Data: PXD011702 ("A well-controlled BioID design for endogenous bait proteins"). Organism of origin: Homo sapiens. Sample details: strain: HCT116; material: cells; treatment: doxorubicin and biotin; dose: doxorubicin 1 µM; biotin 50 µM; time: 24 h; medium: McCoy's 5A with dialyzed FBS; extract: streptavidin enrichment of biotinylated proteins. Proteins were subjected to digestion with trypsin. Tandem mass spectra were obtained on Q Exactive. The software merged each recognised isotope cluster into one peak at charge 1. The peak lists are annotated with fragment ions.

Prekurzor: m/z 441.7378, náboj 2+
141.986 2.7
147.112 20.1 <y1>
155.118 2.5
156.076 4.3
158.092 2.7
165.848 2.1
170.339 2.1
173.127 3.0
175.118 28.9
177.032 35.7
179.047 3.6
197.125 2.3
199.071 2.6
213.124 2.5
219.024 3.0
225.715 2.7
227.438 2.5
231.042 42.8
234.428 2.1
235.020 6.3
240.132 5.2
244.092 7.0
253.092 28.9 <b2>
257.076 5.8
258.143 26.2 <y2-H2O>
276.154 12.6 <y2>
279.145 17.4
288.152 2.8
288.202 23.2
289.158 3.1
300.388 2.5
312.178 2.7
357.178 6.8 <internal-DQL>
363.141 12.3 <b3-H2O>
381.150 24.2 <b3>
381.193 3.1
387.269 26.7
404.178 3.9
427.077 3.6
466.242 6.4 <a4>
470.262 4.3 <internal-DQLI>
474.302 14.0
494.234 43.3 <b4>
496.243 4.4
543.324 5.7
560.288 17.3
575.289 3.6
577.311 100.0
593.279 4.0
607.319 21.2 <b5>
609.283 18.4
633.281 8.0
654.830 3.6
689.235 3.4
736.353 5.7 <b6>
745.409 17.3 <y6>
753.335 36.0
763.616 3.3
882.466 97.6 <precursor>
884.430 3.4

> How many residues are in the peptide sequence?
Residues: 7.

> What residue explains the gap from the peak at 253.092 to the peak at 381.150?
Subtraction gives 128.058, which matches the residue mass of glutamine (Q) (128.059).

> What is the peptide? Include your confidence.
HDQLIEK 0.98

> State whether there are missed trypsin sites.
No missed sites.

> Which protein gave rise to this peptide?
Exportin-1 (XPO1, O14980), residues 333 to 339.

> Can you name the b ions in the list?
b2, b3, b4, b5 and b6.